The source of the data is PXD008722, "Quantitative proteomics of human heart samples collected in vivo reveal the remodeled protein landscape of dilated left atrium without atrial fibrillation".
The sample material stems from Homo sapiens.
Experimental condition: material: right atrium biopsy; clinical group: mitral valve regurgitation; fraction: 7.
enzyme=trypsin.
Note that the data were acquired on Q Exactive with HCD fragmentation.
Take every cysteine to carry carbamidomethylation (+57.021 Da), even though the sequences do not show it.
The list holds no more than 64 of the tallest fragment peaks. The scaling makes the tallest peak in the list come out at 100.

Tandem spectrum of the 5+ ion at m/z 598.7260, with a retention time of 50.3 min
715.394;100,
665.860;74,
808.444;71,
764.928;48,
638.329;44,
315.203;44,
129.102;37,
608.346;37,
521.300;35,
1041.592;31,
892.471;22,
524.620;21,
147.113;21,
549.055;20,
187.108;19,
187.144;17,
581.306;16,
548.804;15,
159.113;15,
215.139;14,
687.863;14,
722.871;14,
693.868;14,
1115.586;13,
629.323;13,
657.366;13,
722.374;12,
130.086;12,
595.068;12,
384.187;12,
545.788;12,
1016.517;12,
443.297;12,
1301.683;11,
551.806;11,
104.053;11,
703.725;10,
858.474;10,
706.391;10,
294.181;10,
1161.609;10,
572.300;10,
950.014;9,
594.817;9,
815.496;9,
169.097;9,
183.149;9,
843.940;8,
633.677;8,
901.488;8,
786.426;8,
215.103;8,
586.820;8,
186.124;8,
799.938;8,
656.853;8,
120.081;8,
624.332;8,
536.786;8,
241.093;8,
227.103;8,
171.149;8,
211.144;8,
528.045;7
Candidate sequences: {"LTGM(ox)AFRVPTANVSVVDLTCRLEKPAK": "99%"}
Modifications: oxidation on M4; Precursor error: +1.6 ppm; Explained intensity: 68%; Protein match: Glyceraldehyde-3-phosphate dehydrogenase (GAPDH, P04406); Protein's organism: Homo sapiens; Measured neutral mass: 2988.594 Da; Order not fixed by the main ion series: L1-T2, G3-V8, P9-T10, T19-E23, P25-A26
What each peak is:
715.394;100 <y12(2+)>,
665.860;74 <y11(2+)>,
808.444;71 <y14(2+)>,
764.928;48 <y13(2+)>,
638.329;44 <b12(2+)>,
315.203;44 <y3>,
129.102;37 <y1-18>,
608.346;37 <y10(2+)>,
521.300;35 <n/a>,
1041.592;31 <n/a>,
892.471;22 <b8>,
524.620;21 <n/a>,
147.113;21 <y1>,
549.055;20 <n/a>,
187.108;19 <int VS>,
187.144;17 <a2>,
581.306;16 <b11(2+)>,
548.804;15 <n/a>,
159.113;15 <int VS-28>,
215.139;14 <b2>,
687.863;14 <b13(2+)>,
722.871;14 <b14-17(2+)>,
693.868;14 <n/a>,
1115.586;13 <n/a>,
629.323;13 <b12-18(2+)>,
657.366;13 <n/a>,
722.374;12 <b14-18(2+)>,
130.086;12 <y1-17>,
595.068;12 <n/a>,
384.187;12 <int PTAN>,
545.788;12 <b10(2+)>,
1016.517;12 <n/a>,
443.297;12 <y4>,
1301.683;11 <n/a>,
551.806;11 <y9(2+)>,
104.053;11 <imm M>,
703.725;10 <n/a>,
858.474;10 <n/a>,
706.391;10 <y12-18(2+)>,
294.181;10 <n/a>,
1161.609;10 <b11>,
572.300;10 <b11-18(2+)>,
950.014;9 <n/a>,
594.817;9 <n/a>,
815.496;9 <n/a>,
169.097;9 <int PA>,
183.149;9 <n/a>,
843.940;8 <n/a>,
633.677;8 <n/a>,
901.488;8 <n/a>,
786.426;8 <n/a>,
215.103;8 <int VD>,
586.820;8 <n/a>,
186.124;8 <n/a>,
799.938;8 <y14-17(2+)>,
656.853;8 <y11-18(2+)>,
120.081;8 <imm F>,
624.332;8 <n/a>,
536.786;8 <b10-18(2+)>,
241.093;8 <n/a>,
227.103;8 <n/a>,
171.149;8 <n/a>,
211.144;8 <n/a>,
528.045;7 <n/a>